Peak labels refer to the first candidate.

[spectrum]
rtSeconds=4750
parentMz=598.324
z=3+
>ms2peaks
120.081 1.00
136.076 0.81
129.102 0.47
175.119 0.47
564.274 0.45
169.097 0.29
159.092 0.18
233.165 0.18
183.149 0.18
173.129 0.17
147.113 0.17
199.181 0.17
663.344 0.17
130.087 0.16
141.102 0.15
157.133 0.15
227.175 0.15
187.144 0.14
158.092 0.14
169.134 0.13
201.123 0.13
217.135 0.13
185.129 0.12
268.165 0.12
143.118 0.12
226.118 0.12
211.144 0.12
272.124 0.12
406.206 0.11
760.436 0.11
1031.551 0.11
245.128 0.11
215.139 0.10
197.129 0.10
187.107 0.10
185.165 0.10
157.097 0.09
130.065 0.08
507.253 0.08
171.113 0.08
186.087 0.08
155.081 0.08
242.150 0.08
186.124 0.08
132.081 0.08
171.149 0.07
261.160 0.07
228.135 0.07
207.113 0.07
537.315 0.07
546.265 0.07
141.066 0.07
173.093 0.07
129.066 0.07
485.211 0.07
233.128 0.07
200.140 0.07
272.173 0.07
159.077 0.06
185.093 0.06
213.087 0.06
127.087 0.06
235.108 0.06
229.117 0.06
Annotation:
* 175.119 = y1 +R
* 406.206 = y4 +GSS
* 507.253 = y5 +T
* 564.274 = y6 +G
* 663.344 = y7 +V
* 186.124 = b2 +KG
* 760.436 = b7
* 1031.551 = b10 +VGD
* 158.092 = y1-NH3
* 245.128 = y2-NH3
* 546.265 = y6-H2O
* 169.097 = b2-NH3
* 272.173 = a3
* 272.124 = internal VGD
* 136.076 = Imm-Y
Possible peptides: {"KGNLIAYVGDVVGTGSSR": 0.90}
Modifications: none
Calculated monoisotopic mass: 1791.9479 Da
Explained intensity: 33%
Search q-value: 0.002
Neutral mass: 1791.950 Da

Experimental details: Bead-beating in TEAB/NaDOC/B-PER, TCA precipitation, urea, DTT/IAA, trypsin digestion, HLB SPE; nanoLC C18 150-min gradient on Q Exactive Plus, DDA top10 HCD. Sample details: organism: wastewater treatment plant microbial community; extract: total protein, tryptic peptides. The protein sample was treated with trypsin for digestion. Fragment spectra were generated by HCD and measured on Q Exactive Plus.